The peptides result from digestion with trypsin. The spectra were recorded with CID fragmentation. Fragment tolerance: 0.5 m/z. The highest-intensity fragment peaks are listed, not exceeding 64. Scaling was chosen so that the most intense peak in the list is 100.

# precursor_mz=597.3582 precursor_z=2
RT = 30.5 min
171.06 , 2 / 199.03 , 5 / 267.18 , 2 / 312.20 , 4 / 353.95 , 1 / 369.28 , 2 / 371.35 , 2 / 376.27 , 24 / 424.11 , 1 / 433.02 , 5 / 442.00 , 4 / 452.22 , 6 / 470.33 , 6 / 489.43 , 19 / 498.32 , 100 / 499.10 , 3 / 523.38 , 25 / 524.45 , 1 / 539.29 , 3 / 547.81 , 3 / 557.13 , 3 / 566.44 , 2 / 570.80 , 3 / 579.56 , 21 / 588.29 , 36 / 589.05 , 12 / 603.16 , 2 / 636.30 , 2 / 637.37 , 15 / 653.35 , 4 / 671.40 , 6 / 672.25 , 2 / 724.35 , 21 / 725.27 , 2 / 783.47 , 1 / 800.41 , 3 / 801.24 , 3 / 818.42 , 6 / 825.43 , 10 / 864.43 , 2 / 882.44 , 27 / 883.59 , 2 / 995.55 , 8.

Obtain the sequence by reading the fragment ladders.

The neutral mass calculated from the precursor m/z 597.3582 and charge 2+ is 1192.702 Da.

Beginning at water plus a proton (19.018), read the y ions from the C-terminus:
y1 376.27: +357.25 = K(+229.16)
y2 523.38: +147.11 = F
y3 637.37: +113.99 = N
y4 724.35: +86.98 = S
y5 825.43: +101.08 = T
y6 882.44: +57.01 = G
y7 995.55: +113.11 = L/I
Subtracting the last y ion from MH+: 198.16 = tentatively P + T, or V + V, order unknown

The b ladder begins at 1.007 (a proton) and is read from the N-terminus:
b2 199.03: +198.02 = tentatively P + T, or V + V, order unknown
b3 312.20: +113.17 = L/I
b5 470.33: +158.13 = tentatively A + S, or G + T, order unknown
b7 671.40: +201.07 = tentatively N + S, order unknown
b8 818.42: +147.02 = F
Final b -> MH+ less water: 357.28 = K(+229.16)

Result: {198.02}LGTSNFK[TMT6plex], incomplete where a mass is shown. L stands for leucine or isoleucine, which have the same mass.

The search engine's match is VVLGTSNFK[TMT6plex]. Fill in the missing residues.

198.02: VV, 198.137 by calculation
Total: 1192.702 Da calculated, 1192.702 Da from the precursor.

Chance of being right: 99%
Marked peaks:
y1+ +K[TMT6plex] 376.27
y2+ +F 523.38
y3+ +N 637.37
y4+ +S 724.35
y5+ +T 825.43
y6+ +G 882.44
y6++ 442.00
y7+ +L 995.55
y7++ 498.32
y8++ +V 547.81
b2+ +VV 199.03
b3+ +L 312.20
b5+ +GT 470.33
b7+ +SN 671.40
b8+ +F 818.42
y6-H2O+ 864.43
y7-H2O++ 489.43
b5-H2O+ 452.22
b6-H2O+ 539.29
b7-H2O+ 653.35
b8-H2O+ 800.41
parent-H2O++ 588.29
y2+ 13C 524.45
b7+ 13C 672.25
y4+ 13C 725.27
y6+ 13C 883.59